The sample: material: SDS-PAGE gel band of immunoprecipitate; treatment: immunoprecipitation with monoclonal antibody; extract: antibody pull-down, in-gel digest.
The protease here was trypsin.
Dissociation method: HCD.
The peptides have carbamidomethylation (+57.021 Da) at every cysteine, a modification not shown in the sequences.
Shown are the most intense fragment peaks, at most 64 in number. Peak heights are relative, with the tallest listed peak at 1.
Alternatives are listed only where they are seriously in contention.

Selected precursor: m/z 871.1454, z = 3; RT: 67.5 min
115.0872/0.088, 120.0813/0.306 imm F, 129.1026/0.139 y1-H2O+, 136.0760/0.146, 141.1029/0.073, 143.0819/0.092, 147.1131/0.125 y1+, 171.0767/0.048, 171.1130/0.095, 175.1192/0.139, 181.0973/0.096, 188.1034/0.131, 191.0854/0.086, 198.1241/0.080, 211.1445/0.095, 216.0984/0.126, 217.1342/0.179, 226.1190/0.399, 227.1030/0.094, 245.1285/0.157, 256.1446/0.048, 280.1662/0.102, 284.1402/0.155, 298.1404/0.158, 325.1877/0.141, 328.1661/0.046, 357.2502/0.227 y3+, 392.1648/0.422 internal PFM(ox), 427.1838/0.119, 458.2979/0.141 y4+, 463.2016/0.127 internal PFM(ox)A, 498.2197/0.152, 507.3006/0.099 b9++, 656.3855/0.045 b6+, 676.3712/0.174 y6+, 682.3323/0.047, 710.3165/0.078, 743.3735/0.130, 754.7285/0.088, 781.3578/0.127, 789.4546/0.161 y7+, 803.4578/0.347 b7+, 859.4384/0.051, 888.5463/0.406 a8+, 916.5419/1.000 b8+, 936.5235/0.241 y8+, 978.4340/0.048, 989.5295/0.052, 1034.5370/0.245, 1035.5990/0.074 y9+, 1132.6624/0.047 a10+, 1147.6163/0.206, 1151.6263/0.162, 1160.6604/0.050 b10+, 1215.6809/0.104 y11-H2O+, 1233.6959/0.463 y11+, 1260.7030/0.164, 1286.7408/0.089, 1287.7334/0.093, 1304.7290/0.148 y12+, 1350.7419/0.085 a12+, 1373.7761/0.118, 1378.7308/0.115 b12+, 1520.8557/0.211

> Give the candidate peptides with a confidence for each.
- LFRPAAFLPFM(ox)APTVFLSMTPLK, 0.99

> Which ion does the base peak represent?
Ion: b8+. m/z: 916.5419. Corresponds to the first 8 residues (LFRPAAFL), charge 1+.

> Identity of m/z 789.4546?
The peak at m/z 789.4546 is y7+: the last 7 residues (LSMTPLK), charge 1+.

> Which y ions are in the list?
y1, y3, y4, y6, y7, y8, y9, y11 and y12.